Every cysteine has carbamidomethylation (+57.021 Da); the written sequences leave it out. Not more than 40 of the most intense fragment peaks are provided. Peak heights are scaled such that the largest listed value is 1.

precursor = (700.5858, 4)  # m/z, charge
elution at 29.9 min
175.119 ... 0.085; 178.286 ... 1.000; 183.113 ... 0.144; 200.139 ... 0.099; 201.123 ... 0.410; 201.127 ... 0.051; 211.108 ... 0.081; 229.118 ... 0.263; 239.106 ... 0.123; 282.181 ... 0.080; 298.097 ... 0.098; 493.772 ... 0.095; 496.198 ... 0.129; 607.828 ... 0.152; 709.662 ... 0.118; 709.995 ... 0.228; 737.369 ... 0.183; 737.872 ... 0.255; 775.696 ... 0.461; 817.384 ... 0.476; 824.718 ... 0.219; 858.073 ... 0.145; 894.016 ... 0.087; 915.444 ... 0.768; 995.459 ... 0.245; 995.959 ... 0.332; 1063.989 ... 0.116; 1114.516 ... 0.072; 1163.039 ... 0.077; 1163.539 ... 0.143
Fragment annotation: 915.44 -> y(17) 2+ | 817.38 -> y(15) 2+ | 775.70 -> y(21) 3+ | 201.12 -> a(2) | 995.96 -> y(18) 2+ M+1 | 229.12 -> b(2) | 737.87 -> y(14) 2+ M+1 | 995.46 -> y(18) 2+ | 710.00 -> y(19) 3+ M+1 | 824.72 -> y(22) 3+ | 737.37 -> y(14) 2+ | 607.83 -> y(11) 2+ | 1163.54 -> y(21) 2+ M+1 | 496.20 -> int(PTHC) | 709.66 -> y(19) 3+ | 1063.99 -> y(19) 2+ | 298.10 -> int(HC) | 493.77 -> y(9) 2+ | 175.12 -> y(1) | 211.11 -> b(2)-H2O | 1163.04 -> y(21) 2+ | 1114.52 -> y(20) 2+
Candidate: EVVFPTHCPVCGSDVERVEGEAVAR
Reliability: 99%
PTMs: only the fixed ones; Elemental formula: C118H187N35O40S2; Theoretical neutral mass: 2798.3116 Da; Mass error: +0.9 ppm; Matched intensity: 74%; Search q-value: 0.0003; Protein: DNA ligase (ligA, P15042); Species: Escherichia coli

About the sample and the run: Derived from Escherichia coli. Experimental condition: run type: fraction series; strain: K12; material: affinity pull-down eluate from cell lysate; genotype: SPA-tagged nusG; treatment: anti-FLAG pull-down, bait NusG; extract: sulfo-SDA crosslinked tryptic peptides, peptide size exclusion fraction; fraction: SEC fraction 07. Digestion enzyme: trypsin. Run on Orbitrap Fusion Lumos.